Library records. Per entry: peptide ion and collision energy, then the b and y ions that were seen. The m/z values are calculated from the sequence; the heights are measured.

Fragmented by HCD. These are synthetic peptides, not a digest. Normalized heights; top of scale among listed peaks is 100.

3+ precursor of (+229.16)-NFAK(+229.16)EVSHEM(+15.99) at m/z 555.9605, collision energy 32
* 1234.720 : 2 b7
* 1147.688 : 1 b6
* 750.914 : 10 b9++
* 686.393 : 35 b8++
* 661.834 : 1 y9++
* 618.255 : 2 y5
* 617.863 : 100 b7++
* 574.347 : 40 b6++
* 524.813 : 28 b5++
* 519.187 : 4 y4
* 491.282 : 5 b2
* 460.292 : 6 b4++
* 432.155 : 4 y3
* 344.213 : 4 b1
* 295.096 : 5 y2
* 166.053 : 10 y1

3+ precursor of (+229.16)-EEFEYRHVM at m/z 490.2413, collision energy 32
* 1083.531 : 10 b6
* 927.430 : 5 b5
* 834.393 : 9 y6
* 764.366 : 28 b4
* 705.350 : 15 y5
* 660.333 : 13 b8++
* 635.324 : 21 b3
* 610.799 : 93 b7++
* 542.269 : 100 b6++
* 488.255 : 32 b2
* 386.186 : 2 y3
* 359.213 : 7 b1
* 353.179 : 9 y5++
* 249.127 : 7 y2
* 150.058 : 15 y1

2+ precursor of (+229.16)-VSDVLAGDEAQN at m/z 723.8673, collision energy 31
* 1186.615 : 21 b10
* 1115.578 : 31 b9
* 986.536 : 36 b8
* 871.509 : 16 b7
* 814.487 : 61 b6
* 743.450 : 100 b5
* 704.285 : 2 y7
* 633.247 : 2 y6
* 630.366 : 66 b4
* 531.298 : 33 b3
* 416.271 : 3 b2
* 332.156 : 7 y3
* 329.239 : 7 b1
* 261.119 : 28 y2
* 133.061 : 8 y1

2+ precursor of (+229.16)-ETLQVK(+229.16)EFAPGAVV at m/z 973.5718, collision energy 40
* 1504.878 : 3 b9
* 1433.840 : 6 b8
* 1286.772 : 12 b7
* 1157.729 : 8 b6
* 1146.672 : 5 y9
* 915.032 : 2 b13++
* 865.498 : 6 b12++
* 829.980 : 24 b11++
* 801.469 : 13 b10++
* 800.472 : 30 b5
* 752.942 : 52 b9++
* 743.945 : 2 y12++
* 717.424 : 72 b8++
* 701.403 : 74 b4
* 643.890 : 100 b7++
* 573.345 : 35 b3
* 513.303 : 2 y6
* 460.260 : 44 b2
* 442.266 : 20 y5
* 359.213 : 54 b1
* 217.155 : 6 y2

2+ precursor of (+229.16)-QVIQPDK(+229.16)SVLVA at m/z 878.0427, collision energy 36
* 1298.788 : 2 y10
* 1185.704 : 8 y9
* 1057.646 : 40 y8
* 960.593 : 3 y7
* 910.520 : 38 b6
* 845.566 : 37 y6
* 833.519 : 30 b11++
* 795.493 : 1 b5
* 783.985 : 92 b10++
* 727.443 : 100 b9++
* 699.432 : 37 y11++
* 698.440 : 99 b4
* 677.908 : 84 b8++
* 634.392 : 27 b7++
* 570.381 : 69 b3
* 189.123 : 4 y2

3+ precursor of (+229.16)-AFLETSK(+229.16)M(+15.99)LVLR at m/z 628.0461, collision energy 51
* 878.482 : 10 b6
* 791.450 : 19 b5
* 748.433 : 2 b9++
* 690.402 : 46 b4
* 647.391 : 5 y5
* 618.374 : 29 b7++
* 561.360 : 52 b3
* 546.344 : 10 y7++
* 500.355 : 18 y4
* 448.276 : 94 b2
* 387.271 : 11 y3
* 301.207 : 82 b1
* 288.203 : 14 y2
* 175.119 : 100 y1